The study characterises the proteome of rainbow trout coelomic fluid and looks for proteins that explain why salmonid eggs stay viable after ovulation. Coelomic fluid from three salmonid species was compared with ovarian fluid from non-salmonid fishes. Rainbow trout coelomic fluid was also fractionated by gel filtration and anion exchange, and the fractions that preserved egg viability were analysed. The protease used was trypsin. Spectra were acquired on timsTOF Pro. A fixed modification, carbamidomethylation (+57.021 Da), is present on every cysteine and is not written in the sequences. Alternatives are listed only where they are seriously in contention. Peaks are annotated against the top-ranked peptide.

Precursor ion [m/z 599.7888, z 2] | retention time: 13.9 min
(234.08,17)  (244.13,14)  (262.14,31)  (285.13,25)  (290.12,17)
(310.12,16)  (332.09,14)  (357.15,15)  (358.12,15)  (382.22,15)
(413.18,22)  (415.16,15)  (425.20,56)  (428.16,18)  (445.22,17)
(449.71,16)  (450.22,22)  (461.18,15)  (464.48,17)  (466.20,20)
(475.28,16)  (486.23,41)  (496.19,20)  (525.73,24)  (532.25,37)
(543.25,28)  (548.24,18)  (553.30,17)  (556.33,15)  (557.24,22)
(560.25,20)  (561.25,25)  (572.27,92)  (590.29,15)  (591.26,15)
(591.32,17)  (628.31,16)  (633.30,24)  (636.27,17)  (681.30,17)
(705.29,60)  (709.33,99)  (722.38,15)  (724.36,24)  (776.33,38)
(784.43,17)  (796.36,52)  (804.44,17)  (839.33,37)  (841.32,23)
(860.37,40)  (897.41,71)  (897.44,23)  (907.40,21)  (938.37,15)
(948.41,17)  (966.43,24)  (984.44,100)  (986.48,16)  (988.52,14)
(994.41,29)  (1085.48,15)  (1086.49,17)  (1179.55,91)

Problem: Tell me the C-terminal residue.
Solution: Lysine [K].

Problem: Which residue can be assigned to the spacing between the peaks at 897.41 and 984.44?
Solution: The match is serine (S): gap 87.03, residue mass 87.03.

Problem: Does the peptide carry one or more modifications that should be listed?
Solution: No, nothing to report.

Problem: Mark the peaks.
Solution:
ion	m/z
y2	262.14
y3	425.20
y4	572.27
y5	709.33
y6	796.36
y7	897.41
y8	984.44
y9	1085.48
y9²⁺	543.25
y2-H2O	244.13
y8-H2O	966.43
int(STSH)	413.18
y9 13C	1086.49

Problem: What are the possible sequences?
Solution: LTSTSHFYDK
Estimated probability: 99%

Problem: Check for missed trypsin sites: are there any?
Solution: Count: 0.

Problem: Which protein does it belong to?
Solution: Collagen alpha-3(VI) chain (A0A8C7T7K8, Oncorhynchus mykiss), residues 5460 to 5469; the same sequence is also encoded elsewhere (other genes: 7).

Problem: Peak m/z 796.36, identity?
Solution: Peak m/z 796.36 -> y6: the last 6 residues (SHFYDK), charge 1+.